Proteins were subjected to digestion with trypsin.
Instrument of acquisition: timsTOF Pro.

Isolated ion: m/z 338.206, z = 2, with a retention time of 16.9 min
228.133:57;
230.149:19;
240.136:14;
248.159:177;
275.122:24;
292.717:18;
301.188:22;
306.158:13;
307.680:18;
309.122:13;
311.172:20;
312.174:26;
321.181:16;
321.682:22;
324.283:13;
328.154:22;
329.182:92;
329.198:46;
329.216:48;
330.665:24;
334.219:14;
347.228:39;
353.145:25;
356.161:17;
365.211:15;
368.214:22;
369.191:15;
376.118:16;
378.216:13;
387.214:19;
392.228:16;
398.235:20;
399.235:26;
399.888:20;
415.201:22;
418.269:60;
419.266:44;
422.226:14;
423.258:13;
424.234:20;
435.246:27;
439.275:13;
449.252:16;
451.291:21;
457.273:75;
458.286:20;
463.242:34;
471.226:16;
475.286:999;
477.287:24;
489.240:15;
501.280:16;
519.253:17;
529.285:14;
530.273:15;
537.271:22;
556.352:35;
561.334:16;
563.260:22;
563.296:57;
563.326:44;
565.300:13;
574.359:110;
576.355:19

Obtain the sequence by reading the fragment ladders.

The precursor is at m/z 338.206, its charge is 2+, and its neutral mass is 674.397 Da.

From the C-terminus, the y series, with water plus one proton (19.018) as its origin:
y2 248.159: +229.141 = a mass that would fit K + T
y3 347.228: +99.069 = V
y4 418.269: +71.041 = A
y5 475.286: +57.017 = G
y6 574.359: +99.073 = V
From the last y ion to the whole peptide (MH+): 101.05 = T

Combined: TVGAV(229.141 Da). These steps give only the mass of each gap.

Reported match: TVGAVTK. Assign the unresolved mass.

Gap 229.141 -> TK (229.143)
Whole peptide: calculated 674.396 Da, measured 674.397.

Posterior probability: 0.95
Interpreted peaks: VGA internal 228.133 | a3 230.149 | b3-H2O 240.136 | y2 248.159 | a4 301.188 | b4-H2O 311.172 | b4 329.182 | precursor-H2O++ 329.198 | y3-H2O 329.216 | y3 347.228 | y4 418.269 | y5-H2O 457.273 | y5 475.286 | y6-H2O 556.352 | y6 574.359